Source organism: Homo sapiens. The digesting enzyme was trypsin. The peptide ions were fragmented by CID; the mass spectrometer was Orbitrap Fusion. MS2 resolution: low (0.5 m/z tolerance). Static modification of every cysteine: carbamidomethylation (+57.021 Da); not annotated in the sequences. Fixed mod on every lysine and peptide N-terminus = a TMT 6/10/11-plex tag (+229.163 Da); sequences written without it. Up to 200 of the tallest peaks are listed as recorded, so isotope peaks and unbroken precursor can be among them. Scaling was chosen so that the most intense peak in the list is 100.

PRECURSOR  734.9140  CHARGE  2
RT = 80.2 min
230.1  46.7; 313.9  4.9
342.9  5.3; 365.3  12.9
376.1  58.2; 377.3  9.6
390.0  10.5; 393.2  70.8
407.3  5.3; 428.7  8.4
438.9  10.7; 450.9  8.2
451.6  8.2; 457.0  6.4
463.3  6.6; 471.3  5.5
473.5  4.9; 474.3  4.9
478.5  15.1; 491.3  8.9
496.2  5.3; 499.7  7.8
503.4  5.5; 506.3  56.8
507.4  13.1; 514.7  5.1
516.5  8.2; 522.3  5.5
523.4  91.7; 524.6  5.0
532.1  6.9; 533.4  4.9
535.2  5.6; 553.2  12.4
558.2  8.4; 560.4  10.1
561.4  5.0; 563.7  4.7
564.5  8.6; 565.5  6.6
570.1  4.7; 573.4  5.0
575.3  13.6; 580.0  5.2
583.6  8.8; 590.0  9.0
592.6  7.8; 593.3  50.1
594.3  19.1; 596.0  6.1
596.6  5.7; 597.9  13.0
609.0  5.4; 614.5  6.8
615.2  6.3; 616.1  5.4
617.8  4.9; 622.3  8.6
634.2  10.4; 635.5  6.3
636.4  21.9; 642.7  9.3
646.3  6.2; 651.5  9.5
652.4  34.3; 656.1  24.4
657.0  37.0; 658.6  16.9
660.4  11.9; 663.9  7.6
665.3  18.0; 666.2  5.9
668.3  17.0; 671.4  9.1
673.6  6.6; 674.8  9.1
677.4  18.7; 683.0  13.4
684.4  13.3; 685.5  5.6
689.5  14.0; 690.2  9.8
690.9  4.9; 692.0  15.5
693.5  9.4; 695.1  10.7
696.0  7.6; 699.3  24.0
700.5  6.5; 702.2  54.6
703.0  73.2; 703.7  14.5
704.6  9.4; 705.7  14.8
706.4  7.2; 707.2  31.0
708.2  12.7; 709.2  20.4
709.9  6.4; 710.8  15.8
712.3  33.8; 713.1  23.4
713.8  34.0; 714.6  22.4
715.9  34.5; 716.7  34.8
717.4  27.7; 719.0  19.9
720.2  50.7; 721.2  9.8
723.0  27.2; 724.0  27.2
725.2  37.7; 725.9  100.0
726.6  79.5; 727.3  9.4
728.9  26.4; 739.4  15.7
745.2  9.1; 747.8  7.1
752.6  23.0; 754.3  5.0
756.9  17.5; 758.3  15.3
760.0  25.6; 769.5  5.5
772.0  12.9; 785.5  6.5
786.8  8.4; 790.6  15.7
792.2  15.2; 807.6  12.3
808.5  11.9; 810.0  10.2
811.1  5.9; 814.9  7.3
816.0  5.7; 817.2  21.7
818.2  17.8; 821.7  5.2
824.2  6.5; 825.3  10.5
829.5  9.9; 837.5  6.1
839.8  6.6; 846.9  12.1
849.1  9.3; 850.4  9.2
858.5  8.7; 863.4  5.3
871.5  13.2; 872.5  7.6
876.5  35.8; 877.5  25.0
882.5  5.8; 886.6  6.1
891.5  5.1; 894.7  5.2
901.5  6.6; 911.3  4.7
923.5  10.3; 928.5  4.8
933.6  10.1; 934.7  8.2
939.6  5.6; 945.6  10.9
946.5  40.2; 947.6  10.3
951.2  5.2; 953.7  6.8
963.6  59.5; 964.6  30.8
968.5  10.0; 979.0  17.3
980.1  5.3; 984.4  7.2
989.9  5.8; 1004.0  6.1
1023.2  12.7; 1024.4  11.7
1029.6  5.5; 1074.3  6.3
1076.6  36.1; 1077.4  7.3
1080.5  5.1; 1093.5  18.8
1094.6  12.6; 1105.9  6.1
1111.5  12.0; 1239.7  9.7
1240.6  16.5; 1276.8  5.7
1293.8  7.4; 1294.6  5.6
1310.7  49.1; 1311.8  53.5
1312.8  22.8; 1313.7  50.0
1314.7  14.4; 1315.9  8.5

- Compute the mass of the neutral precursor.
  Take the m/z, subtract 1.00728, multiply what remains by 2, and you get 1467.813 Da.

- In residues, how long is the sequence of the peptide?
  It has 8 residues.

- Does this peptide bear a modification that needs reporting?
  No.

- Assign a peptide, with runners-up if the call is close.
  YLSHSEFK
Est. probability: 0.99

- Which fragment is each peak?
  376.1 y(1)+, 377.3 y(1)+ iso1, 393.2 b(1)+, 438.9 y(5)++, 506.3 b(2)+, 507.4 b(2)+ iso1, 523.4 y(2)+, 575.3 b(3)-H2O+, 593.3 b(3)+, 594.3 b(3)+ iso1, 652.4 y(3)+, 712.3 b(4)-H2O+, 725.9 precursor-H2O++, 739.4 y(4)+, 858.5 y(5)-H2O+, 876.5 y(5)+, 877.5 y(5)+ iso1, 928.5 b(6)-H2O+, 946.5 b(6)+, 947.6 b(6)+ iso1, 963.6 y(6)+, 964.6 y(6)+ iso1, 1076.6 y(7)+, 1077.4 y(7)+ iso1, 1093.5 b(7)+, 1094.6 b(7)+ iso1

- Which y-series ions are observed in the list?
  y1, y2, y3, y4, y5, y6 and y7.

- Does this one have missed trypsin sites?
  No site was missed.